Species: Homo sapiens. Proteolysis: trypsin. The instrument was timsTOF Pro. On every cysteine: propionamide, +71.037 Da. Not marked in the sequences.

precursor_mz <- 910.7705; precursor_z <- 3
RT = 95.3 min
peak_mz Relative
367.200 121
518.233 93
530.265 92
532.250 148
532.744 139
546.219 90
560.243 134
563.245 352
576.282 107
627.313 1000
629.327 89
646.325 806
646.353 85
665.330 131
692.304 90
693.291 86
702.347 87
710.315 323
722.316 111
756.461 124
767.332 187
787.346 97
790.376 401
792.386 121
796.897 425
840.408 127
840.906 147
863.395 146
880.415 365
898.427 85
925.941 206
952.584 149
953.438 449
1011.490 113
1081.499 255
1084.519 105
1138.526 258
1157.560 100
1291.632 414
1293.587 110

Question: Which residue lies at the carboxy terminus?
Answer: Lysine [K].

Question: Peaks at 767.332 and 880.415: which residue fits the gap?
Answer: Difference 113.083, in line with leucine or isoleucine (L/I) (residue mass 113.084).

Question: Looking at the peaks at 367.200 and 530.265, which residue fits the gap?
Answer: The distance between the peaks is 163.065, which fits the residue mass of tyrosine (Y), 163.063.

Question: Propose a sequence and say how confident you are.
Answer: GNVEYFGLGNSPGFPLQYYPYYGK, 0.99

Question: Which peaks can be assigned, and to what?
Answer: y(3) 367.200, y(4) 530.265, y(5) 627.313, y(6) 790.376, y(7) 953.438, y(8) 1081.499, y(10) 1291.632, y(10)(2+) 646.325, y(13)(2+) 796.897, y(14)(2+) 840.408, y(16)(2+) 925.941, y(19)(2+) 1084.519, b(5) 563.245, b(6) 710.315, b(7) 767.332, b(8) 880.415, b(11) 1138.526, y(8)-NH3(2+) 532.744, y(20)-NH3(2+) 1157.560, b(5)-NH3 546.219, b(6)-H2O 692.304, b(6)-NH3 693.291, b(8)-NH3 863.395, int(PLQYY) 665.330, y(14)(2+) 13C 840.906

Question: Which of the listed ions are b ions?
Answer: b5, b6, b7, b8 and b11.